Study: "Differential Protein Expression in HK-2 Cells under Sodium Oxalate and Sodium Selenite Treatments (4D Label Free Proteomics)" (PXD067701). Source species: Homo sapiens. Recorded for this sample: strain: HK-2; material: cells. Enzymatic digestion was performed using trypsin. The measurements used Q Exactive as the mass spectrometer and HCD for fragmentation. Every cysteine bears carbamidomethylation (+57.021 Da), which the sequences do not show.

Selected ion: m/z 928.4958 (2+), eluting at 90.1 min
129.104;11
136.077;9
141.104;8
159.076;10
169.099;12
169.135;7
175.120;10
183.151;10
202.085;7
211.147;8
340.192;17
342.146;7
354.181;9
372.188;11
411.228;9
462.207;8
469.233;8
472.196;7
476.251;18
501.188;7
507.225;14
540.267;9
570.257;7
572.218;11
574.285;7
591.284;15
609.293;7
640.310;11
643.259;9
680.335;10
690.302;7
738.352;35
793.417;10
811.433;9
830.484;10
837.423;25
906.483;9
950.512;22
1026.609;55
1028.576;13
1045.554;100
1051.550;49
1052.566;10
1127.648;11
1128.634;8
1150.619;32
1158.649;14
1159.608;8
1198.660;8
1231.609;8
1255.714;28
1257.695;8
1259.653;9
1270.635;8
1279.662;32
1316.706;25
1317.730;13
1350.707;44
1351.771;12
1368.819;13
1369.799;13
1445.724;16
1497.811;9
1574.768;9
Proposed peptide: APLEEGTLPFNLAEAQR
Match confidence: 99%
Chemical formula: C82H130N22O27
Error: +15.9 ppm
Intensity explained: 29%
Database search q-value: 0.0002
Protein: Electrogenic aspartate/glutamate antiporter SLC25A13, mitochondrial (SLC25A13, Q9UJS0)
Residues: 294-310
Protein's organism: Homo sapiens
Observed mass: 1854.977 Da
Order taken from the database: A1-P2, P9-L12, A13-Q16
Interpreted peaks: 141.10 is a2+, 169.10 is b2+, 175.12 is y1+, 340.19 is internal PLE, 411.23 is b4+, 469.23 is internal PLEE, 540.27 is b5+, 574.29 is y5+, 680.34 is b7-H2O+, 793.42 is b8-H2O+, 811.43 is b8+, 1045.55 is y9+, 1158.65 is y10+, 1259.65 is y11+, 1316.71 is y12+, 1445.72 is y13+, 1574.77 is y14+